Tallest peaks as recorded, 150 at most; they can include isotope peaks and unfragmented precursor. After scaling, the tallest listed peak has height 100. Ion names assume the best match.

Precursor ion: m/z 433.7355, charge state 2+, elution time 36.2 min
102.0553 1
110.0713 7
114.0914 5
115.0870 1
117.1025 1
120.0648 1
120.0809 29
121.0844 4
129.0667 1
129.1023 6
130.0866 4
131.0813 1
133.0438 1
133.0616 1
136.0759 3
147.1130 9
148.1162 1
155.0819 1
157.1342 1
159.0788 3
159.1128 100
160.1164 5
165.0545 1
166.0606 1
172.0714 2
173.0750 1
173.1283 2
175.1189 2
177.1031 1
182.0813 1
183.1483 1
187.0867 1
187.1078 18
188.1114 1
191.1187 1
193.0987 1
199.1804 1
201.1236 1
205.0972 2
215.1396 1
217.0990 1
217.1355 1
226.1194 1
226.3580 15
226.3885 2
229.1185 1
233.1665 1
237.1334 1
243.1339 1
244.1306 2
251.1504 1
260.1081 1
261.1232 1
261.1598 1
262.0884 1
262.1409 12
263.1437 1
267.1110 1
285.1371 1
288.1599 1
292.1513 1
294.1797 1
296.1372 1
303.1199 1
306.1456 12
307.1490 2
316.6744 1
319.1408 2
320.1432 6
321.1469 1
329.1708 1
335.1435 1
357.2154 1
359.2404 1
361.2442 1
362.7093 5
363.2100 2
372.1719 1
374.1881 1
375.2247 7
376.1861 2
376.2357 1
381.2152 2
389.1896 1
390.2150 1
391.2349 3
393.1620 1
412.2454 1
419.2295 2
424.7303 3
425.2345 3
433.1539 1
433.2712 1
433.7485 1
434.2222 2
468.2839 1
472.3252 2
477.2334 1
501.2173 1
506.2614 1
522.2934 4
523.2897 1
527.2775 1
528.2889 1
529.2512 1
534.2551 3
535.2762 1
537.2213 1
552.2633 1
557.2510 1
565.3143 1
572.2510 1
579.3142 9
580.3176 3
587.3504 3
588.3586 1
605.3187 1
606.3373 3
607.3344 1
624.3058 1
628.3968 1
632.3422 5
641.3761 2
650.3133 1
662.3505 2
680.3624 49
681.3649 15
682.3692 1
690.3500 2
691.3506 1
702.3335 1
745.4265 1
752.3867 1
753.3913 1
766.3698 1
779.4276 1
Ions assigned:
  159.1128 a2+
  680.3624 y6+
  120.0809 imm F
  187.1078 b2+
  681.3649 y6+ isotope
  262.1409 y2+
  306.1456 internal TGF
  579.3142 y5+
  147.1130 y1+
  375.2247 y3+
  129.1023 y1-H2O+
  160.1164 a2+ isotope
  522.2934 y4+
  121.0844 imm F isotope
  130.0866 y1-NH3+
  580.3176 y5+ isotope
  425.2345 p-H2O++ isotope
  424.7303 p-H2O++
  662.3505 y6-H2O+
  307.1490 internal TGF isotope
  419.2295 internal TGFL
  173.1283 internal VT-CO
  205.0972 internal GF
  244.1306 y2-H2O+
  381.2152 y7-H2O++
  376.1861 internal FLD
  682.3692 y6+ 2nd isotope
  188.1114 b2+ isotope
  263.1437 y2+ isotope
  261.1598 internal FL
  779.4276 y7+
  201.1236 internal VT
  233.1665 internal FL-CO
  177.1031 internal GF-CO
  390.2150 y7++
  357.2154 y3-H2O+
  229.1185 internal LD
  148.1162 y1+ isotope
Interpretation: SVTGFLDK - near certain, 99%
Modified residues: none
Chemical formula: C39H63N9O13
Theoretical neutral mass: 865.4545 Da
Precursor mass error: +2.2 ppm
Intensity explained: 69%
Bonds covered: 7 of 7
Protein: Unconventional myosin-Ic (MYO1C, O00159)
Specificity: one end was not made by the enzyme

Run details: The sample material stems from Homo sapiens. Experimental condition: strain: MCF7; material: cells; extract: pan-14-3-3 immunoprecipitation. Cleavage enzyme: trypsin. The spectra come from Orbitrap Exploris 480, and fragmentation was by HCD.